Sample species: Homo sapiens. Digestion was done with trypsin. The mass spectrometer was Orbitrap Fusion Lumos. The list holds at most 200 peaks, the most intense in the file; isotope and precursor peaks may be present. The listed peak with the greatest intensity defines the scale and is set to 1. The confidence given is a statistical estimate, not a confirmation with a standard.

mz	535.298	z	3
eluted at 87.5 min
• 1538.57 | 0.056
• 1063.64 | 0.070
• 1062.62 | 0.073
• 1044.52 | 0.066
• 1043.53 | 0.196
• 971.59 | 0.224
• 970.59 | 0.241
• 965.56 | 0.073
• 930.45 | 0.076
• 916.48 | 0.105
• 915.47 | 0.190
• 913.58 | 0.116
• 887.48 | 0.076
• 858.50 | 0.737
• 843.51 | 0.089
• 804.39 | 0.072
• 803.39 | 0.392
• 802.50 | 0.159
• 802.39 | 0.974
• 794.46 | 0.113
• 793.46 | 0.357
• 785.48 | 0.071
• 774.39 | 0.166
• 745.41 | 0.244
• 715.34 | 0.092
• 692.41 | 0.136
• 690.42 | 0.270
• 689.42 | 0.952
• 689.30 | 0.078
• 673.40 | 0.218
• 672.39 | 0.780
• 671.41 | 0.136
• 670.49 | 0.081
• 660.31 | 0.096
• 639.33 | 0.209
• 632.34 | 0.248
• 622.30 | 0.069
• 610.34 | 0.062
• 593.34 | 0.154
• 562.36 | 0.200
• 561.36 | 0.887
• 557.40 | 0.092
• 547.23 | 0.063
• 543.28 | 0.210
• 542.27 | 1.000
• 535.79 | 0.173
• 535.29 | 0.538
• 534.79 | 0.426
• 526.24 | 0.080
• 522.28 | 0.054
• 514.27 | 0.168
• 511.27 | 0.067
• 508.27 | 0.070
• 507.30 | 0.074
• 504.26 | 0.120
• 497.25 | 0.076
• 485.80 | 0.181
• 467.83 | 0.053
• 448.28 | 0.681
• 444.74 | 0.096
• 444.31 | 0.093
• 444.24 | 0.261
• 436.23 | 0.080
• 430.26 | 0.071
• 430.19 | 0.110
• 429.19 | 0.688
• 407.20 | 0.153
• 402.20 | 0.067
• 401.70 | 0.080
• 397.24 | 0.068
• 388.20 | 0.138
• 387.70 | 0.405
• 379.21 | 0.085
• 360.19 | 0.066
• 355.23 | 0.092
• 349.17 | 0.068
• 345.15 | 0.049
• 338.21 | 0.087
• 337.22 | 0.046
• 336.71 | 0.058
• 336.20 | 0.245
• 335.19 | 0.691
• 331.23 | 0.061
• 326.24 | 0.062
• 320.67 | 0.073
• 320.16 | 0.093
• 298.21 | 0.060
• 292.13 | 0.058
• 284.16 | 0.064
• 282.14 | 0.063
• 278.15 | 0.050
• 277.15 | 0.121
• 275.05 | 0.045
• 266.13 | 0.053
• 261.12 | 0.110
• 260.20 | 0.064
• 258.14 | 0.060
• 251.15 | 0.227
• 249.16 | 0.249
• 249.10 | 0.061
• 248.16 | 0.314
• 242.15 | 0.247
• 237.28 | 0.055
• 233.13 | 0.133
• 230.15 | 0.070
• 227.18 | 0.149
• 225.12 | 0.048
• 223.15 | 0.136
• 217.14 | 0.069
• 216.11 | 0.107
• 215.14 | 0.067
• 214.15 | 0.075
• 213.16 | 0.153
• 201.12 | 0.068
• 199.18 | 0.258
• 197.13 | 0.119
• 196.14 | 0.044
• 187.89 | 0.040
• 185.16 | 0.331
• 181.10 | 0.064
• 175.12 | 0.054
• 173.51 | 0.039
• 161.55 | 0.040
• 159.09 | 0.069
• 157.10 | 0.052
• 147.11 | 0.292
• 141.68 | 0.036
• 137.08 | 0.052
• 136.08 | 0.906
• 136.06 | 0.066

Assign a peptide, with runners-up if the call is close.
YQHLPYIQILSTK (99%)

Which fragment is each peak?
immonium Y = 136.08 | immonium Y iso1 = 137.08 | y1 = 147.11 | int IL-28 = 199.18 | int LS = 201.12 | int IQ-28 = 214.15 | int HL-28 = 223.15 | int IL = 227.18 | y2-18 = 230.15 | int PY-28 = 233.13 | int IQ = 242.15 | y2 = 248.16 | int YI-28 = 249.16 | int HL = 251.15 | int PY = 261.12 | int QH = 266.13 | int YI = 277.15 | b2 = 292.13 | b5(2+) = 320.16 | b5(2+) iso1 = 320.67 | y3 = 335.19 | y6-18(2+) = 336.20 | y6-18(2+) iso1 = 336.71 | int IQI = 355.23 | int QHL = 379.21 | b6(2+) = 401.70 | b6(2+) iso1 = 402.20 | b3 = 429.19 | b3 iso1 = 430.19 | y4-18 = 430.26 | y4 = 448.28 | int HLPY = 511.27 | a4 = 514.27 | b4 = 542.27 | b4 iso1 = 543.28 | y5 = 561.36 | y5 iso1 = 562.36 | b5-17 = 622.30 | b5 = 639.33 | y6-18 = 671.41 | y6-17 = 672.39 | y6-17 iso1 = 673.40 | y6 = 689.42 | y6 iso1 = 690.42 | a6 = 774.39 | y7-17 = 785.48 | b6 = 802.39 | y7 = 802.50 | b6 iso1 = 803.39 | b6 iso2 = 804.39 | a7 = 887.48 | b7 = 915.47 | y8 = 965.56 | b8 = 1043.53 | b8 iso1 = 1044.52 | y9 = 1062.62

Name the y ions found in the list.
y1, y2, y3, y4, y5, y6, y7, y8 and y9.

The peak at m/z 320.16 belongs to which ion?
Ion b5(2+) is the peak at m/z 320.16: the first 5 residues (YQHLP), charge 2+.